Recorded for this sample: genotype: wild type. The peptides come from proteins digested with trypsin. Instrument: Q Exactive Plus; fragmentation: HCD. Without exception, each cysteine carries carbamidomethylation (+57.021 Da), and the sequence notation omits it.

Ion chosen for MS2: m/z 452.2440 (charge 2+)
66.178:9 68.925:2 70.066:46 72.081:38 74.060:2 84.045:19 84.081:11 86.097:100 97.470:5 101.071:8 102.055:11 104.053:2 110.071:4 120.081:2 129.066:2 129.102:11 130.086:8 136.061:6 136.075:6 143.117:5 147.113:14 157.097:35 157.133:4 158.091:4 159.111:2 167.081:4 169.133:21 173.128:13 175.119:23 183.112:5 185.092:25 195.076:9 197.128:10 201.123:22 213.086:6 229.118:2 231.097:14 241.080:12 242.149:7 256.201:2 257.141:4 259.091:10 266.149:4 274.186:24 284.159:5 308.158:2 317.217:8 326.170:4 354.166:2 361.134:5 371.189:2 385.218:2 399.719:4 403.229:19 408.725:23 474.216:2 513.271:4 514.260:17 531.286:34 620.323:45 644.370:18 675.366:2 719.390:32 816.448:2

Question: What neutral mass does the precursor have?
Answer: (m/z − 1.00728) × 2 = 902.473 Da.

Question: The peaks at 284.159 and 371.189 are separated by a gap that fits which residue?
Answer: A difference of 87.030 is observed; it matches serine (S), residue mass 87.032.

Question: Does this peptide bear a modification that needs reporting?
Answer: No, none to report.

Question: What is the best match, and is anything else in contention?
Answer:
1) SPVSSEGIK (0.99)

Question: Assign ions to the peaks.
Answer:
147.113  y1
317.217  y3
620.323  y6
719.390  y7
816.448  y8
408.725  y8++
185.092  b2
284.159  b3
371.189  b4
129.102  y1-H2O
130.086  y1-NH3
399.719  y8-H2O++
167.081  b2-H2O
266.149  b3-H2O
157.097  a2
169.133  PV-CO internal
197.128  PV internal
361.134  SSEG internal
70.066  immonium P
72.081  immonium V
84.045  immonium E-H2O
84.081  immonium K-NH3
86.097  immonium L/I
102.055  immonium E

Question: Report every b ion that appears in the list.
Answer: b2, b3 and b4.

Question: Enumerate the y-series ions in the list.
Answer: y1, y3, y6, y7 and y8.